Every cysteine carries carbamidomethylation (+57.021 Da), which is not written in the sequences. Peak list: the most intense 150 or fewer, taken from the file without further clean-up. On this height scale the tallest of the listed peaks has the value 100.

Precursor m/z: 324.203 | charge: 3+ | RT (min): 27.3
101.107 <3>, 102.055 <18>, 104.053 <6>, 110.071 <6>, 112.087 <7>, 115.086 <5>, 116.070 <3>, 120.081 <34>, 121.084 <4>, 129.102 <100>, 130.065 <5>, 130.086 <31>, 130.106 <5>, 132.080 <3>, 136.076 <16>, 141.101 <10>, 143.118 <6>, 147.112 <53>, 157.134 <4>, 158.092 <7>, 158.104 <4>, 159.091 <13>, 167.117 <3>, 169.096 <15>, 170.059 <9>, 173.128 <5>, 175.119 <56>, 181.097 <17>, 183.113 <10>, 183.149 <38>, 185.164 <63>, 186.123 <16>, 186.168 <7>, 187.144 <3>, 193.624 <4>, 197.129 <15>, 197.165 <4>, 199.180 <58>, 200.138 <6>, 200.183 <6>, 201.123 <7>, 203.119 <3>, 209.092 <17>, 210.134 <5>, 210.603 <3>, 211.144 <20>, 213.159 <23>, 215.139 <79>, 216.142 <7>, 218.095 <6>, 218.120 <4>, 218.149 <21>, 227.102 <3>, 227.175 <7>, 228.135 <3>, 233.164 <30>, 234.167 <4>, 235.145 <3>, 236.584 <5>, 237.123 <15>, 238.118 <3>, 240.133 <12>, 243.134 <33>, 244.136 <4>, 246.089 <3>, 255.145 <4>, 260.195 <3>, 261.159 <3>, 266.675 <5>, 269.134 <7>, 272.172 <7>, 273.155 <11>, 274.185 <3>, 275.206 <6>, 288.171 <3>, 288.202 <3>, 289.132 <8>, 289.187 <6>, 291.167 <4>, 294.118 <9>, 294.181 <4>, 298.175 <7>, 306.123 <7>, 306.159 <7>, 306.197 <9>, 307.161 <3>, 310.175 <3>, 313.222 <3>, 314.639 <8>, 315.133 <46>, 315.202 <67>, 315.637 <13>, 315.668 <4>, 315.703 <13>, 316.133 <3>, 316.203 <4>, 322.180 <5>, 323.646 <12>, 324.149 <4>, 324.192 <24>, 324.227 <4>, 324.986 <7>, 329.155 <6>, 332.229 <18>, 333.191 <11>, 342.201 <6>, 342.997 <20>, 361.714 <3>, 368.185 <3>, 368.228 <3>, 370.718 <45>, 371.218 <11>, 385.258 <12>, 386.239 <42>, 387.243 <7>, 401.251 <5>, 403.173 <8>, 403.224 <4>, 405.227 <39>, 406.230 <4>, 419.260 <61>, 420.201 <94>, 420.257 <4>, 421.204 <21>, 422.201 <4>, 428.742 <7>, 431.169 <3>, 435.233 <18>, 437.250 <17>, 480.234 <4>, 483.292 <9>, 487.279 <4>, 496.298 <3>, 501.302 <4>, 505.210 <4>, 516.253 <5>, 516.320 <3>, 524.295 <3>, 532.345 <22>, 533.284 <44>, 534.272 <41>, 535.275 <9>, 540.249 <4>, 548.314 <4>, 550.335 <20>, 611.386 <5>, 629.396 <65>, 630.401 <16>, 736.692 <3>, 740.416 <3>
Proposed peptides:
* VLEPLSGKK - 0.99
Modified residues: none
Formula: C44H79N11O13
Monoisotopic mass: 969.5859 Da
Matched intensity: 36%
Backbone bonds with an ion: 7 of 8
Order taken from the database: V1-L2
Marked peaks: 101.107 = K immonium | 102.055 = E immonium | 129.102 = y1-H2O | 130.086 = y1-NH3 | 130.106 = y1-H2O 13C | 147.112 = y1 | 158.104 = y3-NH3^2 | 185.164 = a2 | 186.168 = a2 13C | 210.134 = y4^2 | 213.159 = b2 | 255.145 = internal SGK-H2O | 266.675 = y5^2 | 273.155 = internal SGK | 275.206 = y2 | 298.175 = internal PLS | 306.197 = y6-H2O^2 | 315.202 = y6^2 | 315.703 = y6^2 13C | 316.203 = y6^2 13C2 | 332.229 = y3 | 342.201 = b3 | 370.718 = y7-H2O^2 | 371.218 = y7-H2O^2 13C | 386.239 = internal LSGK | 387.243 = internal LSGK 13C | 401.251 = y4-H2O | 419.260 = y4 | 483.292 = internal PLSGK | 532.345 = y5 | 611.386 = y6-H2O | 629.396 = y6 | 630.401 = y6 13C

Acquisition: Species of origin: Marchantia polymorpha. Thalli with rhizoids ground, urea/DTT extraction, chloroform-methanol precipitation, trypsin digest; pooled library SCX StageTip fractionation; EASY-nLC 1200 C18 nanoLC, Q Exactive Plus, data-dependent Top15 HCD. The sample: run type: fraction series; material: thallus with rhizoids; pooled conditions: Tak-1, Tak-2, Mpfer-1, Mpmri-1; extract: strong cation exchange fractionation; fraction: SCX fraction 8. Digested with trypsin. Precursors were fragmented using HCD; instrument: Q Exactive Plus.